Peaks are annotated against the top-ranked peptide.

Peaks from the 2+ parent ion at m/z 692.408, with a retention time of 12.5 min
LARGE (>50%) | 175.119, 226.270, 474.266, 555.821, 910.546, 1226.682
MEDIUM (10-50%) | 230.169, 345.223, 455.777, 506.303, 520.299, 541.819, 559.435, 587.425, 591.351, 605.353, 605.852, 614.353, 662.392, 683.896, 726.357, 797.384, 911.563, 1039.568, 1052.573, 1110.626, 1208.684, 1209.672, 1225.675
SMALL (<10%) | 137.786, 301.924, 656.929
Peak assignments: 175.119 = y1 +R | 345.223 = y3 +AV | 474.266 = y4 +E | 726.357 = y6 +HD | 797.384 = y7 +A | 587.425 = b1 +[+229.1629]-K[+229.1629] | 910.546 = b4 +AHD | 455.777 = b4^2 | 520.299 = b5^2 +E | 1110.626 = b6 +A | 555.821 = b6^2 | 605.353 = b7^2 +V | 559.435 = a1 | 683.896 = prec-NH3^2 | 230.169 = cleaved tag | 605.852 = b7^2 M+1
Proposed peptide: [+229.1629]-K[+229.1629]AHDEAVR
Assignment confidence: fairly high
Calculated monoisotopic mass: 1382.8036 Da
Backbone bonds with an ion: 6 of 7
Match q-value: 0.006
Protein's organism: Homo sapiens
Neutral mass: 1382.801 Da
Order not shown by the fragments: H3-D4

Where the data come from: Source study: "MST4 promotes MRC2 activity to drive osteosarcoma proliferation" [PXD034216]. Organism(s): Homo sapiens. Sample conditions: strain: SaOS-2; material: osteosarcoma cells; tmt mix: MST4 overexpression and empty vector control, three replicates each. The protein sample was treated with trypsin for digestion. Note that the data were acquired on Orbitrap Fusion with HCD fragmentation.